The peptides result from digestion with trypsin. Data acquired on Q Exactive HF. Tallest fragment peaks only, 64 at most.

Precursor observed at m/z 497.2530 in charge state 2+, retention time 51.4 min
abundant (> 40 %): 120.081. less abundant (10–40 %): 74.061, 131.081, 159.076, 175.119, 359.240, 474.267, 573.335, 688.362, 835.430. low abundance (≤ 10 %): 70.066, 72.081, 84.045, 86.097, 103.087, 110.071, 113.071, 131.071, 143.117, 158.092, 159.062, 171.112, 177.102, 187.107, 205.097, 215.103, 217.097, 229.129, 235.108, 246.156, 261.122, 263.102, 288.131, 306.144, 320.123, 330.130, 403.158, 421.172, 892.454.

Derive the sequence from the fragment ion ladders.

Precursor m/z 497.2530, charge 2+, neutral mass 992.491 Da.

Reading from the C-terminal end, the y series starts at water plus a proton (19.018):
y1 175.119: +156.101 = R
y2 246.156: +71.037 = A
y3 359.240: +113.084 = L/I
y4 474.267: +115.027 = D
y5 573.335: +99.068 = V
y6 688.362: +115.027 = D
y7 835.430: +147.068 = F
y8 892.454: +57.024 = G
Remaining mass between the last y ion and MH+: 101.04 = T

b ladder, starting at 1.007 for a proton, read from the N-terminus:
b2 159.076: +158.069 = a gap that may be A + S, or G + T (this step gives no order)
b3 306.144: +147.068 = F
b4 421.172: +115.028 = D

The spectrum matches TGFDVDIAR, whose calculated mass is 992.493 Da. These steps cannot tell L from I.

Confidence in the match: 99%
Explained peaks: 72.081 -> imm V | 74.061 -> a1 | 86.097 -> imm L/I | 120.081 -> imm F | 131.081 -> a2 | 158.092 -> y1-NH3 | 159.076 -> b2 | 175.119 -> y1 | 177.102 -> int GF-CO | 187.107 -> int DV-CO | 205.097 -> int GF | 215.103 -> int DV | 229.129 -> y2-NH3 | 235.108 -> int FD-CO | 246.156 -> y2 | 263.102 -> int FD | 288.131 -> b3-H2O | 306.144 -> b3 | 320.123 -> int GFD | 330.130 -> int DVD | 359.240 -> y3 | 403.158 -> b4-H2O | 421.172 -> b4 | 474.267 -> y4 | 573.335 -> y5 | 688.362 -> y6 | 835.430 -> y7 | 892.454 -> y8